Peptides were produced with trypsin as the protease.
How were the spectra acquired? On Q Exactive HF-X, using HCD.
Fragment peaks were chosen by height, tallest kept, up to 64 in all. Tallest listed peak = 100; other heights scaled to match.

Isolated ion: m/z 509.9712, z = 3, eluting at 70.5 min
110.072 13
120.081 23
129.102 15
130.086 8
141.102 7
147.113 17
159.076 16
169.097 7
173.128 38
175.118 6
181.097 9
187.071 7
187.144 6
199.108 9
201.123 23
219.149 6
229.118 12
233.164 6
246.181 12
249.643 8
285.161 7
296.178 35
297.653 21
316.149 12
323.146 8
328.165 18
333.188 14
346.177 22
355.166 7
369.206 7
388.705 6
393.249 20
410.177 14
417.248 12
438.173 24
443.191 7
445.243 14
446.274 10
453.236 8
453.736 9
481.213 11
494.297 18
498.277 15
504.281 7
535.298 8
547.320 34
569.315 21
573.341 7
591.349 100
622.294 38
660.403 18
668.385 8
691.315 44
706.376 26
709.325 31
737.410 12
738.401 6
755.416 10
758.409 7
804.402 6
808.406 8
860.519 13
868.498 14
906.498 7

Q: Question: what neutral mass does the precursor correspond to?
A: 1526.892 Da, from (m/z − 1.00728) × 3.

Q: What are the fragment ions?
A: 175.118 is y1+ +R, 333.188 is y3+ +GT, 446.274 is y4+ +I, 547.320 is y5+ +T, 660.403 is y6+ +L, 860.519 is y8+ +SL, 498.277 is b4+, 249.643 is b4++, 569.315 is b5+ +A, 285.161 is b5++, 668.385 is b6+ +V, 755.416 is b7+ +S, 868.498 is b8+ +L, 120.081 is b2-NH3++, 737.410 is b7-H2O+, 369.206 is b7-H2O++

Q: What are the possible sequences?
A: RVNQAVSLLTIGTR - very strong
Likely also present: DANHAISLDPTFVK, 3+, precursor 509.93. Ions: 147.113 is y1+, 187.071 is b2+, 246.181 is y2+, 393.249 is y3+, 438.173 is b4+, 494.297 is y4+, 591.349 is y5+, 622.294 is b6+, 706.376 is y6+, 709.325 is b7+, 906.498 is y8+